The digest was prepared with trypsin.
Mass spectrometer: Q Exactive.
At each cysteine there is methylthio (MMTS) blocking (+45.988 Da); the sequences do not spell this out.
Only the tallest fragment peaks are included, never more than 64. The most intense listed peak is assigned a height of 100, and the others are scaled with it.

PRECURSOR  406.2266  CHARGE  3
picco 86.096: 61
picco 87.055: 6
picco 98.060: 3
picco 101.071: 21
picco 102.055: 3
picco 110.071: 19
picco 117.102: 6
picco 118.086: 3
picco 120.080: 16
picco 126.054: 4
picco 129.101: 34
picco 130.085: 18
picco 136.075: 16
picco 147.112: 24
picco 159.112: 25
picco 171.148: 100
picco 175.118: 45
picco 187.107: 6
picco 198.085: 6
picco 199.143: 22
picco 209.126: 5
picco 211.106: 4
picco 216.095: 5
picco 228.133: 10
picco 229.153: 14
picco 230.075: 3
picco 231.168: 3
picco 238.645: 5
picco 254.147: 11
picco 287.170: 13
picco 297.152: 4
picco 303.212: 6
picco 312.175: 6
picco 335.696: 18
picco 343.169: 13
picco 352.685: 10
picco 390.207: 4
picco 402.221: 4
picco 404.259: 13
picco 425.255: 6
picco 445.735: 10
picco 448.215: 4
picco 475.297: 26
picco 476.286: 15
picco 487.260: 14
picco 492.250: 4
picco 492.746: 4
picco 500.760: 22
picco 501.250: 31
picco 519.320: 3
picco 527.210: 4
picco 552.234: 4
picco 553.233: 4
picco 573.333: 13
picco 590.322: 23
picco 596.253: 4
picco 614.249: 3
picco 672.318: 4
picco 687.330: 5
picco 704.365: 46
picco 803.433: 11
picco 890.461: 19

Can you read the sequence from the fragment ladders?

The precursor is at m/z 406.2266, its charge is 3+, and its neutral mass is 1215.658 Da.

y ions in order from the C-terminus, measured from water plus a proton (19.018):
y1 175.118: +156.100 = R
y2 303.212: +128.094 = K
y3 404.259: +101.047 = T
y4 475.297: +71.038 = A
y5 590.322: +115.025 = D
y6 704.365: +114.043 = N
y7 803.433: +99.068 = V
y8 890.461: +87.028 = S
Last y ion to whole peptide (MH+): 326.20 = an unread stretch

These singly charged ions give only part of the sequence: [gap 326.20]SVNDATKR.

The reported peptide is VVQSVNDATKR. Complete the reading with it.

326.20: VVQ, 326.195 by calculation
Whole peptide: calculated 1215.657 Da, measured 1215.658.

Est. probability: 99%
Interpreted peaks:
87.06,imm. N
101.07,imm. Q
159.11,int SV-CO
171.15,a2
175.12,y1
187.11,int SV
198.09,int QS-H2O
199.14,b2
216.10,int QS
228.13,int VQ
230.08,int ND
303.21,y2
352.69,y6^2+
402.22,y7^2+
404.26,y3
445.74,y8^2+
475.30,y4
500.76,y9-H2O^2+
501.25,y9-NH3^2+
590.32,y5
704.37,y6
803.43,y7
890.46,y8